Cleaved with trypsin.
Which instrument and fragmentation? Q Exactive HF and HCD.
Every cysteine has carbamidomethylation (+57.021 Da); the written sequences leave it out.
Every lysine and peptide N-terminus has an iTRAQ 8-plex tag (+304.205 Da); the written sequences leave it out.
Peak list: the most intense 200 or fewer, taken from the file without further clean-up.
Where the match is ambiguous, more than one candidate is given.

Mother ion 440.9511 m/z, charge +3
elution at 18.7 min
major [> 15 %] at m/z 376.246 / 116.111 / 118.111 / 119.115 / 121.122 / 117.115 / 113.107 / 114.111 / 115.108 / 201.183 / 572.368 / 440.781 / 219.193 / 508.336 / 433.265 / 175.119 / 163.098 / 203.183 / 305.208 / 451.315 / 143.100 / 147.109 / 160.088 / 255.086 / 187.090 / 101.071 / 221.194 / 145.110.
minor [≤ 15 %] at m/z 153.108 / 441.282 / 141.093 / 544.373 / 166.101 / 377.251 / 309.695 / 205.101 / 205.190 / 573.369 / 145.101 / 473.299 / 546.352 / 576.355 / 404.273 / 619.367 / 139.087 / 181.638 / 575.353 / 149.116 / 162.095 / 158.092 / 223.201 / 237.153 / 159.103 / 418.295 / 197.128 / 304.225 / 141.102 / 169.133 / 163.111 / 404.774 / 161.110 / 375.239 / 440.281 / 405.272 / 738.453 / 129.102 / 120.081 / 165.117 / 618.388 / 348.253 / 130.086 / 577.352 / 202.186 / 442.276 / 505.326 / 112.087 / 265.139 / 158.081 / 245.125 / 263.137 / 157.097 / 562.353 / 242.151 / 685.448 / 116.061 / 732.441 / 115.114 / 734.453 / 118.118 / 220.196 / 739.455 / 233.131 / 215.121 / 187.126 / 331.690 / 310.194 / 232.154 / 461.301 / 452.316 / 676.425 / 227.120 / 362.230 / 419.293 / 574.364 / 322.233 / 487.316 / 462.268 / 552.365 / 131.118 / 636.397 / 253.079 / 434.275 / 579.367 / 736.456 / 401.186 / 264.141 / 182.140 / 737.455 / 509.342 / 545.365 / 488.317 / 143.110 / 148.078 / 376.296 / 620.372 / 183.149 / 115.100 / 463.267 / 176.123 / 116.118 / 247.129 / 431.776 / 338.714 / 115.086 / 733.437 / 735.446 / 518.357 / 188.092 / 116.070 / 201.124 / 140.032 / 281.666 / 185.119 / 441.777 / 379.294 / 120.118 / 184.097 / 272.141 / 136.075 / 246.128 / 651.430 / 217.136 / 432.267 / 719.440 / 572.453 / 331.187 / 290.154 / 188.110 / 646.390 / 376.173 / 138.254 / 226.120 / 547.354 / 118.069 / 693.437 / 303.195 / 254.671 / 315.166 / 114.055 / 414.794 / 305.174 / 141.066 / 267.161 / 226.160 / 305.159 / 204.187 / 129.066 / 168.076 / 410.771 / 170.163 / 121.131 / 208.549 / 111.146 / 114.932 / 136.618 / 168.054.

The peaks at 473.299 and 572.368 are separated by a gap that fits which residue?
The residue matching the gap of 99.069 is valine (V), residue mass 99.068.

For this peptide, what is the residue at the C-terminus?
Residue: lysine (K).

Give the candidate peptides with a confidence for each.
APVIQGK (almost certain, 99%)

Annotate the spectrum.
376.246 -> b1 | 116.111 -> reporter ion | 118.111 -> reporter ion | 119.115 -> reporter ion | 121.122 -> reporter ion | 117.115 -> reporter ion | 113.107 -> reporter ion | 114.111 -> reporter ion | 115.108 -> reporter ion | 572.368 -> b3 | 508.336 -> y2 | 305.208 -> cleaved tag | 451.315 -> y1 | 101.071 -> immonium Q | 544.373 -> a3 | 377.251 -> b1 M+1 | 573.369 -> b3 M+1 | 473.299 -> b2 | 619.367 -> y3-NH3 | 375.239 -> y4++ | 348.253 -> a1 | 685.448 -> b4 | 732.441 -> y4-NH3 | 115.114 -> reporter ion | 118.118 -> reporter ion | 452.316 -> y1 M+1 | 636.397 -> y3 | 509.342 -> y2 M+1 | 620.372 -> y3-NH3 M+1 | 116.118 -> reporter ion | 120.118 -> reporter ion | 254.671 -> y2++ | 226.160 -> y1++

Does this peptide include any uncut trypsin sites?
Zero missed sites.